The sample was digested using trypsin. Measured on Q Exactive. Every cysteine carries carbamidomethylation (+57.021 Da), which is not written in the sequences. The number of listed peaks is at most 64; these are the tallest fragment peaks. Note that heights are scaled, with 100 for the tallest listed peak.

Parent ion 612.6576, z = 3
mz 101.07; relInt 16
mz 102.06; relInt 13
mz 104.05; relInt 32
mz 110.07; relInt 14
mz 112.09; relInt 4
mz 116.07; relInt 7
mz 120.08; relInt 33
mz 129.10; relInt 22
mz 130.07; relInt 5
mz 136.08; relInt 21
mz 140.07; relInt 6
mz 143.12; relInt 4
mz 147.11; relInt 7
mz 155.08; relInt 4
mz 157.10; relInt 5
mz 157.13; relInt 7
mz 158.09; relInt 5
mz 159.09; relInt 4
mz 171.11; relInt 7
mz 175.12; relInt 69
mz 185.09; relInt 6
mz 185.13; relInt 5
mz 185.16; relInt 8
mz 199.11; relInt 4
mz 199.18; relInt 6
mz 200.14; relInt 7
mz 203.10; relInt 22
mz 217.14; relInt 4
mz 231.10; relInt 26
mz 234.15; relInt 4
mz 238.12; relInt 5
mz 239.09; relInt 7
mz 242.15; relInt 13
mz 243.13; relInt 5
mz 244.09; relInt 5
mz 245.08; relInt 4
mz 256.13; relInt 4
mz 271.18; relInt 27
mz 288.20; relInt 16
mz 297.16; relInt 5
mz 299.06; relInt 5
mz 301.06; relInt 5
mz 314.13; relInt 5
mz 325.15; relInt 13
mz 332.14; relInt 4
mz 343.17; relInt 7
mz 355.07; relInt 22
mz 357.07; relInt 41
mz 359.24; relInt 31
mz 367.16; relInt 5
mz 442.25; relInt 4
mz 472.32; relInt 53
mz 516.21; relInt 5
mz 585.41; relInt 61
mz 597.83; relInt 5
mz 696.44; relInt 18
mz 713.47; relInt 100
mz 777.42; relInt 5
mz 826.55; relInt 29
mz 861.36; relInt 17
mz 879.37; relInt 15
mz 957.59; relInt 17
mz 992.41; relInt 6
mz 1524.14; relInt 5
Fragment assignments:
  713.47 y6
  175.12 y1
  585.41 y5
  472.32 y4
  104.05 Imm-M
  359.24 y3
  826.55 y7
  271.18 y2-NH3
  231.10 b2
  203.10 a2
  136.08 Imm-Y
  696.44 y6-NH3
  957.59 y8
  861.36 b8-H2O
  288.20 y2
  101.07 Imm-Q
  879.37 b8
  242.15 int. IQ
  102.06 Imm-E
  157.13 int. LA-CO
  171.11 int. PT-CO
  992.41 b9-H2O
  158.09 y1-NH3
  238.12 int. GPT-H2O
  314.13 b3-H2O
  185.13 int. LA
  112.09 Imm-R-NH3
  256.13 int. GPT
  199.11 int. PT
  332.14 b3
  155.08 int. GP
Peptide: TETYGPTEMIQILAIR 0.99
Molecular formula: C81H134N20O26S
Theoretical neutral mass: 1834.9499 Da
Explained intensity: 69%
Bond coverage: 10 of 15
Neutral mass: 1834.951 Da